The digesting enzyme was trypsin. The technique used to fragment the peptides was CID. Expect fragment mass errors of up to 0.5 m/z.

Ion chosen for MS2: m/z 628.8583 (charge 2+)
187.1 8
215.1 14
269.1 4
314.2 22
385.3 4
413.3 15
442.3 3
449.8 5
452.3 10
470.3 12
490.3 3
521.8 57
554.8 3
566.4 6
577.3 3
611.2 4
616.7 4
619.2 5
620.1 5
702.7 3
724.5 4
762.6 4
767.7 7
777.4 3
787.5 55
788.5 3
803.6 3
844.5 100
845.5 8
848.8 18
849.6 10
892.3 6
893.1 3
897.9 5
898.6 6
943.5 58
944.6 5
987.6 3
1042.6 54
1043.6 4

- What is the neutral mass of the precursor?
  (m/z − 1.00728) × 2 = 1255.702 Da.

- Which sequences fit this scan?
  #1 TIVVGPISDEVK: 99%

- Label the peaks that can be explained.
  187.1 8 a2
215.1 14 b2
269.1 4 n/a
314.2 22 b3
385.3 4 a4
413.3 15 b4
442.3 3 a5
449.8 5 n/a
452.3 10 b5-H2O
470.3 12 b5
490.3 3 y4
521.8 57 y10 2+
554.8 3 n/a
566.4 6 n/a
577.3 3 y5
611.2 4 n/a
616.7 4 n/a
619.2 5 n/a
620.1 5 n/a
702.7 3 n/a
724.5 4 n/a
762.6 4 n/a
767.7 7 n/a
777.4 3 n/a
787.5 55 y7
788.5 3 y7 13C
803.6 3 n/a
844.5 100 y8
845.5 8 y8 13C
848.8 18 n/a
849.6 10 n/a
892.3 6 n/a
893.1 3 n/a
897.9 5 n/a
898.6 6 n/a
943.5 58 y9
944.6 5 y9 13C
987.6 3 n/a
1042.6 54 y10
1043.6 4 y10 13C

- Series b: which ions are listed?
  b2, b3, b4 and b5.

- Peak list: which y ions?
  y4, y5, y7, y8, y9 and y10.

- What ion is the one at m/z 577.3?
  m/z 577.3 is y5: the last 5 residues (SDEVK), charge 1+.

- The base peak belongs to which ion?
  Identity of m/z 844.5: y8 - the last 8 residues (GPISDEVK), charge 1+.